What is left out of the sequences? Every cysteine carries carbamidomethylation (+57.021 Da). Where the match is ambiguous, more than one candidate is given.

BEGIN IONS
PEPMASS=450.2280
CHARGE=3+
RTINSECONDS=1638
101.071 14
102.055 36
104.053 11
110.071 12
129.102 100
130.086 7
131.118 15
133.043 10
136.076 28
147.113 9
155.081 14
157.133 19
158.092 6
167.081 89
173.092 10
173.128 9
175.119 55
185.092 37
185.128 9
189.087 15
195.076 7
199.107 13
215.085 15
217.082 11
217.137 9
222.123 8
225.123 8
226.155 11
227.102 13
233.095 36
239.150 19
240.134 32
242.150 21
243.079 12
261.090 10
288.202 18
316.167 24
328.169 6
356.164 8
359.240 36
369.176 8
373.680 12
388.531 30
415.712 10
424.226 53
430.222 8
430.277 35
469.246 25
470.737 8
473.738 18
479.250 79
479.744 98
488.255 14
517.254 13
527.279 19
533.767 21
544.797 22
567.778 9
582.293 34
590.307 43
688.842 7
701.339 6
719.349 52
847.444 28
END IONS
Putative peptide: EMIQKECAAIR
Confidence in the match: 0.99
PTMs: only the fixed ones; Elemental formula: C55H97N17O18S2; Calculated monoisotopic mass: 1347.6639 Da; Error: -1.3 ppm; Bond coverage: 9 of 10; Source protein: AP-1 complex subunit gamma-1 (AP1G1, O43747); Protein positions: 25-35; Protein's organism: Homo sapiens; Order taken from the database: E1-M2
Marked peaks: 101.071 Imm-Q, 102.055 a1, 104.053 Imm-M, 133.043 Imm-C(cam), 157.133 int. AI-CO, 158.092 y1-NH3, 175.119 y1, 185.128 int. AI, 233.095 a2, 242.150 int. IQ, 243.079 b2-H2O, 261.090 b2, 288.202 y2, 356.164 b3-H2O, 359.240 y3, 415.712 y7-NH3 2+, 424.226 y7 2+, 430.277 y4, 479.250 y8-H2O 2+, 479.744 y8-NH3 2+, 488.255 y8 2+, 544.797 y9 2+, 590.307 y5, 701.339 y6-H2O, 719.349 y6, 847.444 y7

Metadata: The sample was prepared from Homo sapiens. Sample details: method: strong cation exchange fractionation; extract: strong cation exchange peptide fraction; fraction: SCX fraction 5. Cleaved with trypsin. The fragmentation method was HCD.